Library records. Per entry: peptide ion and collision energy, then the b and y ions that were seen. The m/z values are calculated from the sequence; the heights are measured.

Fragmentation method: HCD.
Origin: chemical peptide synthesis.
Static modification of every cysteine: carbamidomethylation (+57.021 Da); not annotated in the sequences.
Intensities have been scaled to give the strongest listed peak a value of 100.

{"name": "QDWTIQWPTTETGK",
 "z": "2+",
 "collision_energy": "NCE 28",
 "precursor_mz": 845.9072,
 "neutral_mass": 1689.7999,
 "mz": [147.11,204.13,244.09,305.18,430.17,434.22,531.22,535.27,636.32,644.30,724.36,733.37,772.36,919.45,958.44,1047.51,1160.59,1261.64,1447.72,1562.75],
 "height": [3,6,19,11,16,5,14,7,4,6,6,100,8,68,7,43,24,21,5,2],
 "annotation": ["y1","y2","b2","y3","b3","y4","b4","y5","y6","b5","y12^2","y7","b6","y8","b7","y9","y10","y11","y12","y13"]}

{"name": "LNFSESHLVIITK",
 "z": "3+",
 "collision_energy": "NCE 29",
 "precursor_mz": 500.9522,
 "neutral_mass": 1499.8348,
 "mz": [147.11,228.13,248.16,361.24,375.20,412.27,455.79,474.33,520.31,563.83,573.40,637.36,677.87,686.48,694.38,815.37,823.54,910.57,1027.52,1039.61,1126.65,1140.60],
 "height": [22,47,43,18,2,9,19,16,16,65,15,100,6,14,52,5,10,14,9,6,14,2],
 "annotation": ["y1","b2","y2","y3","b3","y7^2","y8^2","y4","y9^2","y10^2","y5","y11^2","b12^2","y6","y12^2","b7","y7","y8","b9","y9","y10","b10"]}

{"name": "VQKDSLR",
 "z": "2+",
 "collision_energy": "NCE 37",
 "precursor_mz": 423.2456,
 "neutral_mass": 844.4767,
 "mz": [175.12,228.13,288.20,309.68,375.24,490.26,618.36,746.42],
 "height": [67,11,11,4,89,79,100,19],
 "annotation": ["y1","b2","y2","y5^2","y3","y4","y5","y6"]}

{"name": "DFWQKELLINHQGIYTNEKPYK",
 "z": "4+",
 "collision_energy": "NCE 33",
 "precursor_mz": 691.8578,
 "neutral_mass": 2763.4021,
 "mz": [147.11,263.10,310.18,389.71,407.23,440.23,449.18,493.25,518.27,521.76,535.32,577.24,606.82,664.37,687.37,730.06,739.38,776.90,796.40,805.41,834.38,834.78,852.94,861.95,879.46,909.48,943.48,947.46,1030.54,1042.52,1094.59,1115.55,1155.60,1173.63,1212.63,1424.73],
 "height": [40,21,17,12,100,25,19,15,4,8,21,8,8,21,4,6,21,8,19,33,29,6,15,21,35,19,25,27,6,29,6,8,4,6,17,4],
 "annotation": ["y1","b2","y2","y6^2","y3","y7^2","b3","y12^3","b12^3","y8^2","y4","b4","y10^2","y5","y17^3","y18^3","y12^2","b12^2","y13^2","b13^2","b6","y20^3","y14^2","b14^2","y7","y15^2","b15^2","b7","y17^2","y8","y18^2","b18^2","y9","b9","y10","b11"]}

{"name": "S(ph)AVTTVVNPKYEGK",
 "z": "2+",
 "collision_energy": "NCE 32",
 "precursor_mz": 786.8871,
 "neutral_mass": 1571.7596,
 "mz": [147.11,204.13,239.04,333.18,338.11,418.22,439.16,467.75,496.24,517.29,540.21,567.81,618.34,624.34,667.87,703.39,721.39,835.43,934.50,1033.57,1134.62,1235.66,1334.73,1369.64],
 "height": [6,26,13,12,64,1,8,3,27,6,1,9,35,9,9,13,100,57,72,42,42,70,2,1],
 "annotation": ["y1","y2","b2","y3","b3","y7^2","b4","y8^2","y4","y9^2","b5","y10^2","y11^2","y5","y12^2","y13^2","y6","y7","y8","y9","y10","y11","y12","b12"]}

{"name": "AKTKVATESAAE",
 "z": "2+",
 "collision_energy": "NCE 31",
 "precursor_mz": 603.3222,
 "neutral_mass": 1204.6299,
 "mz": [148.06,200.14,219.10,290.13,377.17,429.28,458.76,494.28,528.35,529.80,599.39,700.44,829.48,916.51,987.55,1006.51,1058.58],
 "height": [77,20,100,11,12,11,21,46,16,22,16,14,25,16,59,20,20],
 "annotation": ["y1","b2","y2","y3","y4","b4","b9^2","b10^2","b5","b11^2","b6","b7","b8","b9","b10","y10","b11"]}

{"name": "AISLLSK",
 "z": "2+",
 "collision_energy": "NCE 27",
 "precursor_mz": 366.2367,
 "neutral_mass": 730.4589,
 "mz": [147.11,185.13,234.14,272.16,330.72,347.23,460.31,547.34,660.43],
 "height": [6,19,34,2,1,23,6,100,5],
 "annotation": ["y1","b2","y2","b3","y6^2","y3","y4","y5","y6"]}

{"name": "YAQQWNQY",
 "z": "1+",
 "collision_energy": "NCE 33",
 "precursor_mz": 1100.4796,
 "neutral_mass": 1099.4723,
 "mz": [235.11,310.14,363.17,424.18,491.22,610.26,677.30,738.32,791.35,919.41],
 "height": [35,33,100,16,87,9,53,5,25,11],
 "annotation": ["b2","y2","b3","y3","b4","y4","b5","y5","b6","b7"]}

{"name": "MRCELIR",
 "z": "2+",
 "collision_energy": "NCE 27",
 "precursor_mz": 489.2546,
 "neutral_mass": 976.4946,
 "mz": [175.12,288.15,288.20,345.66,401.29,423.73,448.18,530.33,577.22,803.39],
 "height": [100,13,7,4,32,7,3,12,40,89],
 "annotation": ["y1","b2","y2","b5^2","y3","y6^2","b3","y4","b4","b6"]}

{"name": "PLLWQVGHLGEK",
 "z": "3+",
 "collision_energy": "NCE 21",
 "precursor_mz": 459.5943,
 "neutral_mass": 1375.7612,
 "mz": [147.11,211.14,292.16,320.67,324.23,333.18,370.21,434.24,446.26,466.26,510.31,522.80,527.28,583.32,583.82,615.84,638.37,640.34,739.41,867.47,1053.55],
 "height": [5,32,4,8,10,7,4,6,8,7,4,2,33,9,100,13,16,65,19,11,3],
 "annotation": ["y1","b2","y5^2","y6^2","b3","y3","y7^2","y8^2","y4","b8^2","b4","b9^2","y9^2","y5","y10^2","b11^2","b5","y6","y7","y8","y9"]}

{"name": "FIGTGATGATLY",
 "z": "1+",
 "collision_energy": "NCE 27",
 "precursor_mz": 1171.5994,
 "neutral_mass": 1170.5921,
 "mz": [261.16,295.17,318.18,396.21,419.23,467.25,476.25,547.29,625.32,648.34,696.36,705.36,753.38,776.39,854.43,877.44,911.45,990.53,1024.53],
 "height": [18,12,9,15,18,9,15,59,71,74,21,41,18,91,9,100,82,74,9],
 "annotation": ["b2","y2","b3","y3","b4","y4","b5","b6","y6","b7","y7","b8","y8","b9","y9","b10","y10","b11","y11"]}

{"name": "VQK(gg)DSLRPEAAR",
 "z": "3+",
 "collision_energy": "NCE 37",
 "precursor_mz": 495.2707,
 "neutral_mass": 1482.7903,
 "mz": [175.12,228.13,246.16,272.15,317.19,350.20,406.74,446.24,450.26,470.27,507.77,543.29,584.31,619.83,628.84,655.35,692.87],
 "height": [29,10,2,4,17,5,7,4,86,3,69,50,1,3,100,4,61],
 "annotation": ["y1","b2","y2","y5^2","y3","y6^2","y7^2","y4","y8^2","b3","y9^2","y5","b9^2","b10^2","y10^2","b11^2","y11^2"]}